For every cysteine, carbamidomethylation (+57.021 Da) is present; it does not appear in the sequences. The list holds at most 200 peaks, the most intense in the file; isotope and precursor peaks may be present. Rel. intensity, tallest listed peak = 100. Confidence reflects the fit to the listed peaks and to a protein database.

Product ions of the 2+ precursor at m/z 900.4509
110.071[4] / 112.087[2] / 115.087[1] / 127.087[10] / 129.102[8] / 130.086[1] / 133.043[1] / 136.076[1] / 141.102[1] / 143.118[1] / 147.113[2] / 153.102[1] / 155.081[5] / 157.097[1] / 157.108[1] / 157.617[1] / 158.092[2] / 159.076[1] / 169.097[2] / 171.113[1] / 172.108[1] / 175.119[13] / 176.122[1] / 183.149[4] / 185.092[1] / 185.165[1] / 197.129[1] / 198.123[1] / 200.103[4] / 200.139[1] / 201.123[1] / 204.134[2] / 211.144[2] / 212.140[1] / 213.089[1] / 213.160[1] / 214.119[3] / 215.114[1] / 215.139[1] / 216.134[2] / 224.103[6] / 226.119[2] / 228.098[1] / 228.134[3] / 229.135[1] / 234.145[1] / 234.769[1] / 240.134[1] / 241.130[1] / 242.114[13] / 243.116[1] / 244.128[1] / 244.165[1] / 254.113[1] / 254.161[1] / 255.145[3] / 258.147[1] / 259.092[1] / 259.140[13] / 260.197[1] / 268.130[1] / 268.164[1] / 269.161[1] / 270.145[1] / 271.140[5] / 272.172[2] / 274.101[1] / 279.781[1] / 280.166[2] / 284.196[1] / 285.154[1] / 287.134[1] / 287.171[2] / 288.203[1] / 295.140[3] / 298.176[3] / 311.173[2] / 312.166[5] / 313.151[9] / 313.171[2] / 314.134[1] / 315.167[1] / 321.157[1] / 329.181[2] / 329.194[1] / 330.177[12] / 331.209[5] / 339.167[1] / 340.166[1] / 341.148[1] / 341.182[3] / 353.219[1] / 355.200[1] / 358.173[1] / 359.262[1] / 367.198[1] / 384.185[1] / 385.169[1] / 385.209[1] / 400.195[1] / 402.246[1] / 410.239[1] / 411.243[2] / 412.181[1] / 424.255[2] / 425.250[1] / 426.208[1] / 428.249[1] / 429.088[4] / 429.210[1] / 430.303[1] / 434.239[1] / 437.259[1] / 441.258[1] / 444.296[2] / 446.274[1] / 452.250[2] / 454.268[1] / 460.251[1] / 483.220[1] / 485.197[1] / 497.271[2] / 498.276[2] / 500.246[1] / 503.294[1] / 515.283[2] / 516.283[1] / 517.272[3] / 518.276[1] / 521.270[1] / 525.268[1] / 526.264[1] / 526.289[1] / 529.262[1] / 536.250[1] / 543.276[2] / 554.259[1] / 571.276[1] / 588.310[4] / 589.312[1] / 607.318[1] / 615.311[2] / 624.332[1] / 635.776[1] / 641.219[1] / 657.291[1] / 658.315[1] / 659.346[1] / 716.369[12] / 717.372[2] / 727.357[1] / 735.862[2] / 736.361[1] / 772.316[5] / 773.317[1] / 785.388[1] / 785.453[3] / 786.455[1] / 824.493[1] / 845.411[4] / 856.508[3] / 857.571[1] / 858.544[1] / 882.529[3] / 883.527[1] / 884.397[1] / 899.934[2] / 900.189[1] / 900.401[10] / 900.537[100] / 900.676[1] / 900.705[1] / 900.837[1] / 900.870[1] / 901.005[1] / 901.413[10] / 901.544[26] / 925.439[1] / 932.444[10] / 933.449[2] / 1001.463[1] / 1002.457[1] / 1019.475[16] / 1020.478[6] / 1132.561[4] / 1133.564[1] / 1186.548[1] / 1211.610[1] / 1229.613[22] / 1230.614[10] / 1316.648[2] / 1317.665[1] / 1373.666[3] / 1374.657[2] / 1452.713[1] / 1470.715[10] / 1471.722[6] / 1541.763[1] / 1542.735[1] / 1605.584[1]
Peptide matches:
1) [Carbamyl]-SKAPGSPLSSEGAAGEGVR: 99%
Mods: carbamylation on the N-terminus
Formula: C73H122N24O29
Monoisotopic mass: 1798.8810 Da
Precursor error: +3.5 ppm
Share of listed intensity explained: 46%
Species: Homo sapiens
Observed mass: 1798.887 Da
Labelled peaks: 112.09 R-NH3 immonium | 127.09 int PG-CO | 129.10 int GV-CO | 141.10 int AP-CO | 155.08 int PG | 157.10 int GV | 157.11 y1-H2O | 158.09 y1-NH3 | 169.10 int AP | 175.12 y1 | 176.12 y1+i | 183.15 int PL-CO | 185.09 int SP | 200.10 int GAA | 200.14 int KA | 201.12 int LS | 211.14 int PL | 226.12 int APG | 241.13 b2-H2O | 242.11 b2-NH3 | 243.12 b2-NH3+i | 259.14 b2 | 280.17 int SPL-H2O | 298.18 int SPL | 312.17 b3-H2O | 313.15 b3-NH3 | 313.17 b3-H2O+i | 330.18 b3 | 331.21 y3 | 339.17 int PGSP | 355.20 int GSPL | 385.21 int SPLS | 452.25 int PGSPL | 460.25 y4 | 500.25 y5-NH3 | 517.27 y5 | 518.28 y5+i | 554.26 b6-NH3 | 571.28 int PLSSEG | 588.31 y6 | 589.31 y6+i | 615.31 y13(2+) | 659.35 y7 | 716.37 y8 | 717.37 y8+i | 727.36 y16-NH3(2+) | 735.86 y16(2+) | 736.36 y16(2+)+i | 845.41 y9 | 932.44 y10 | 933.45 y10+i | 1001.46 y11-H2O | 1019.48 y11 | 1020.48 y11+i | 1132.56 y12 | 1133.56 y12+i | 1211.61 y13-H2O | 1229.61 y13 | 1230.61 y13+i | 1316.65 y14 | 1373.67 y15 | 1452.71 y16-H2O | 1470.72 y16 | 1471.72 y16+i | 1541.76 y17

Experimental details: Material from Homo sapiens was analysed. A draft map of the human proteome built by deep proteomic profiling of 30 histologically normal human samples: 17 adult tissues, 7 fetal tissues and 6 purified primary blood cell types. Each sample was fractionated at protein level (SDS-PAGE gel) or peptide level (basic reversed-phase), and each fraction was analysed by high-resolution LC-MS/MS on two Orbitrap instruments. Sample conditions: clinical group: histologically normal; time: adult; material: CD4+ T cells; extract: SDS-PAGE gel protein fractionation; method: gel fractionation, LTQ Orbitrap Velos; fraction: 31. The digest was prepared with trypsin. Fragmented using HCD.